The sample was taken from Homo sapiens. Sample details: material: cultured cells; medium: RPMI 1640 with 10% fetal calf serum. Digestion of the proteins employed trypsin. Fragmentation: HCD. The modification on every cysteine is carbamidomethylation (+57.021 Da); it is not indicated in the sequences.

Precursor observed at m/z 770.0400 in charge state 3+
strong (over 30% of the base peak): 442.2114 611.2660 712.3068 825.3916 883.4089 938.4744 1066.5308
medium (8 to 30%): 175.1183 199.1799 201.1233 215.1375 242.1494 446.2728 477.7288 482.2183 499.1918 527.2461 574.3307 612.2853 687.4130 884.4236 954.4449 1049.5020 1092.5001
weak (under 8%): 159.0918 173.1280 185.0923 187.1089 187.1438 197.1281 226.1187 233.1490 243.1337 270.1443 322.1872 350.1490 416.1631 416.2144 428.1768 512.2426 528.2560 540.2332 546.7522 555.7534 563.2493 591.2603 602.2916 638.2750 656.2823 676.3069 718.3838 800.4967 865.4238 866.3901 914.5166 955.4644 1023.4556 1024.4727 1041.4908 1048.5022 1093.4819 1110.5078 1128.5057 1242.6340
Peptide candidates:
* DPSQVENLASSLQLITECFR selected as M+1 | probable, 90%
Formula: C98H159N27O35S; Matched intensity: 63%; Protein: Ataxin-10 (ATXN10, Q9UBB4); Location: 67-86; Protein's organism: Homo sapiens; Precursor neutral mass: 2307.098 Da (M+1 peak)
Peak assignments: 173.1280 [internal-SL-CO] | 175.1183 [y_1] | 185.0923 [a_2] | 187.1438 [internal-IT-CO] | 197.1281 [internal-IT-H2O] | 201.1233 [internal-SL] | 215.1375 [internal-IT] | 242.1494 [internal-LQ] | 322.1872 [y_2] | 416.2144 [internal-SSLQ] | 428.1768 [b_4] | 482.2183 [y_3] | 527.2461 [b_5] | 611.2660 [y_4] | 638.2750 [b_6-H2O] | 656.2823 [b_6] | 712.3068 [y_5] | 825.3916 [y_6] | 866.3901 [b_8-NH3] | 883.4089 [b_8] | 938.4744 [y_7] | 954.4449 [b_9] | 1041.4908 [b_10] | 1049.5020 [y_8-NH3] | 1066.5308 [y_8] | 1110.5078 [b_11-H2O] | 1128.5057 [b_11]